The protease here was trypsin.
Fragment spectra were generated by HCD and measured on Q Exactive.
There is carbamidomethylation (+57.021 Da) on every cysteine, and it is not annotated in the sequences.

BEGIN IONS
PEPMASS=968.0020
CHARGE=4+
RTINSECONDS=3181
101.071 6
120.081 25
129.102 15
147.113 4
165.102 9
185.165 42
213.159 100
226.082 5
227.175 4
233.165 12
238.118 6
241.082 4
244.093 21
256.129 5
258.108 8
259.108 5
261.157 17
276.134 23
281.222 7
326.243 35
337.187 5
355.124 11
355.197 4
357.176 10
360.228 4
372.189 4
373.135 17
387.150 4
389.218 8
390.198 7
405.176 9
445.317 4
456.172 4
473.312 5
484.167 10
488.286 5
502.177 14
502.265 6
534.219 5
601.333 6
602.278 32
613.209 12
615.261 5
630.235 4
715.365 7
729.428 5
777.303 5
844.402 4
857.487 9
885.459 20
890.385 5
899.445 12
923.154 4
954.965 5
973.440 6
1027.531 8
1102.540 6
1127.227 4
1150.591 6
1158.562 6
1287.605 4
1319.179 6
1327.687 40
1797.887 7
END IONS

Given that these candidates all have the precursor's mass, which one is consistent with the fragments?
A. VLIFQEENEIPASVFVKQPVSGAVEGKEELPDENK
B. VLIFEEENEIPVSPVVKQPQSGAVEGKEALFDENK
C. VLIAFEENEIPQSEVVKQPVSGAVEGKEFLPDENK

Choice A (VLIFQEENEIPASVFVKQPVSGAVEGKEELPDENK). Compare the matched b and y ions: 20 for A, 7 for B and 8 for C.

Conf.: confident, 99%
What each peak is:
- 101.07: Q immonium
- 120.08: F immonium
- 129.10: y1-H2O
- 147.11: y1
- 185.17: a2
- 213.16: b2
- 226.08: internal EN-H2O
- 227.18: internal LI
- 238.12: internal PAS-H2O
- 244.09: internal EN
- 256.13: internal PAS
- 258.11: internal QE
- 261.16: y2
- 276.13: internal FQ
- 326.24: b3
- 355.12: internal EEN-H2O
- 355.20: internal PASV
- 357.18: internal NEI
- 372.19: y3-H2O
- 373.14: internal EEN
- 387.15: internal QEE
- 389.22: internal IFQ
- 390.20: y3
- 405.18: internal FQE
- 445.32: a4
- 456.17: internal PDEN
- 473.31: b4
- 502.18: internal EENE
- 502.27: internal PASVF
- 534.22: internal FQEE
- 601.33: internal PASVFV
- 602.28: y5
- 715.37: y6
- 844.40: y7
- 885.46: y25^3+
- 899.45: y17^2+
- 923.15: y26^3+
- 954.97: y18-NH3^2+
- 973.44: y8
- 1027.53: y19^2+
- 1102.54: b9
- 1150.59: y21^2+
- 1158.56: y10
- 1287.61: y11
- 1319.18: y25-NH3^2+
- 1327.69: y25^2+
- 1797.89: y17